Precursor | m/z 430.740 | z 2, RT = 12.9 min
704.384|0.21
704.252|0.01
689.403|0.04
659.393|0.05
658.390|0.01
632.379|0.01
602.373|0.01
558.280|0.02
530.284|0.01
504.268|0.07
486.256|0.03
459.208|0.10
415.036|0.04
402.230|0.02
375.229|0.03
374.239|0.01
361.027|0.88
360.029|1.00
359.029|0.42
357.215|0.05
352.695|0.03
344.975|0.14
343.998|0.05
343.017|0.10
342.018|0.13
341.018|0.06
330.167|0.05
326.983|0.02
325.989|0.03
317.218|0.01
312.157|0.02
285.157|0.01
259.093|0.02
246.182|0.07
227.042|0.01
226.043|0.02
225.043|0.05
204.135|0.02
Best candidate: GVK[+72.0211]EEVK 40%
Neutral mass: 859.465 Da
Assigned peaks:
704.384|0.21 [y5]
704.252|0.01 [?]
689.403|0.04 [?]
659.393|0.05 [?]
658.390|0.01 [?]
632.379|0.01 [?]
602.373|0.01 [?]
558.280|0.02 [?]
530.284|0.01 [?]
504.268|0.07 [y4]
486.256|0.03 [b4]
459.208|0.10 [?]
415.036|0.04 [?]
402.230|0.02 [y6(2+)]
375.229|0.03 [?]
374.239|0.01 [?]
361.027|0.88 [?]
360.029|1.00 [?]
359.029|0.42 [?]
357.215|0.05 [b3]
352.695|0.03 [y5(2+)]
344.975|0.14 [?]
343.998|0.05 [?]
343.017|0.10 [?]
342.018|0.13 [?]
341.018|0.06 [?]
330.167|0.05 [?]
326.983|0.02 [?]
325.989|0.03 [?]
317.218|0.01 [?]
312.157|0.02 [?]
285.157|0.01 [?]
259.093|0.02 [?]
246.182|0.07 [y2]
227.042|0.01 [?]
226.043|0.02 [?]
225.043|0.05 [?]
204.135|0.02 [?]

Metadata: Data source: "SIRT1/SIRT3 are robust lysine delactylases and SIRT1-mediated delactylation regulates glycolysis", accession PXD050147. Sample: Homo sapiens. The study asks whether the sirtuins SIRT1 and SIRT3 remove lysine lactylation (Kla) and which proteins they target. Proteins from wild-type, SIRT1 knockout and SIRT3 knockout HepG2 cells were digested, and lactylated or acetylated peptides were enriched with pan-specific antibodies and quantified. HepG2 cell lysates were digested in solution with trypsin. Peptides were enriched with pan anti-Kla or pan anti-Kac antibody beads in NETN buffer, eluted with 0.1% TFA, and analysed label-free on a Q Exactive HF. Sample details: strain: HepG2; material: cells; health: hepatoblastoma; genotype: wild type; extract: lysine lactylation peptide enrichment (pan anti-Kla). The digesting enzyme was trypsin. Measured on Q Exactive HF (HCD).